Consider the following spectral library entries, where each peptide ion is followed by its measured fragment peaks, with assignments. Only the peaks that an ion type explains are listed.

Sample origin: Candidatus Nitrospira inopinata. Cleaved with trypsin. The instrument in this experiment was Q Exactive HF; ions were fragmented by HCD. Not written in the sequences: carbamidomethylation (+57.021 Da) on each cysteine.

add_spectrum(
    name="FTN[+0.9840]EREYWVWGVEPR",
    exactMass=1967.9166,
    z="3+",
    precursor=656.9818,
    masses=[136.0761, 159.0921, 175.1195, 221.1290, 255.1458, 272.1723, 363.6830, 401.2156, 500.2841, 557.3057, 564.2451, 743.3853, 778.3372, 803.3912, 842.4537, 860.9118, 911.4357, 913.4063, 941.4034, 1099.4885, 1127.4827, 1198.5568, 1226.5529],
    heights=[12.88, 82.13, 18.79, 9.94, 21.09, 74.71, 19.95, 6.84, 15.14, 89.26, 5.93, 100.00, 6.75, 8.39, 15.67, 10.62, 6.14, 9.09, 26.29, 19.80, 37.67, 21.69, 22.50],
    assignment=["Imm-Y", "Imm-W", "y1", "a2", "y2-NH3", "y2", "y6-NH3 2+", "y3", "y4", "y5", "b8 2+", "y6", "b6", "y12 2+", "y7", "y13 2+", "y14 2+", "a7", "b7", "a8", "b8", "a9", "b9"]
)
P(correct): 98%

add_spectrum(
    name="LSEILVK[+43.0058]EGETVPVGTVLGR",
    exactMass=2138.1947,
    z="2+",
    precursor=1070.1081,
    masses=[175.1194, 232.1409, 312.1559, 330.1665, 345.2252, 415.2562, 425.2404, 443.2511, 528.3411, 556.3356, 602.3635, 655.4040, 798.4848, 897.5536, 998.6011, 1127.6465, 1184.6663, 1313.7092, 1467.7844, 1484.8103, 1566.8521, 1583.8787],
    heights=[15.30, 10.96, 18.82, 28.54, 7.97, 9.50, 11.65, 29.66, 6.95, 12.68, 14.14, 8.32, 100.00, 15.43, 22.31, 8.92, 56.45, 42.65, 17.40, 14.50, 8.48, 6.29],
    assignment=["y1", "y2", "b3-H2O", "b3", "y3", "a4", "b4-H2O", "b4", "a5", "b5", "y6", "b6", "y8", "y9", "y10", "y11", "y12", "y13", "y14-NH3", "y14", "y15-NH3", "y15"]
)
P(correct): 90%

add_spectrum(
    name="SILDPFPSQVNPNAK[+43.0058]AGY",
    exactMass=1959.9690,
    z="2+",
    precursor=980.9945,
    masses=[136.0760, 173.1289, 182.0817, 201.1238, 212.1034, 217.1341, 239.1032, 243.1459, 245.1290, 283.1408, 300.1676, 310.1403, 313.1512, 314.2077, 412.2197, 429.2369, 454.2419, 481.2417, 525.2776, 655.3464, 656.3437, 673.3577, 746.3480, 763.3741, 1084.5765, 1198.6127],
    heights=[22.27, 100.00, 38.77, 80.22, 25.02, 25.98, 34.03, 18.86, 19.32, 30.59, 16.82, 14.47, 20.90, 15.44, 21.26, 28.20, 17.55, 15.38, 14.95, 12.24, 21.00, 38.40, 13.45, 21.46, 17.98, 22.06],
    assignment=["Imm-Y", "a2", "y1", "b2", "internal-NP", "internal-PF-CO", "y2", "internal-AK[+43.0058]", "internal-PF", "internal-PNA", "internal-K[+43.0058]AG", "y3", "internal-PSQ", "b3", "internal-PSQV", "b4", "internal-PNAK[+43.0058]", "y4", "internal-PNAK[+43.0058]A", "b6-H2O", "internal-PFPSQV", "b6", "y7-NH3", "y7", "b10", "b11"]
)
P(correct): 90%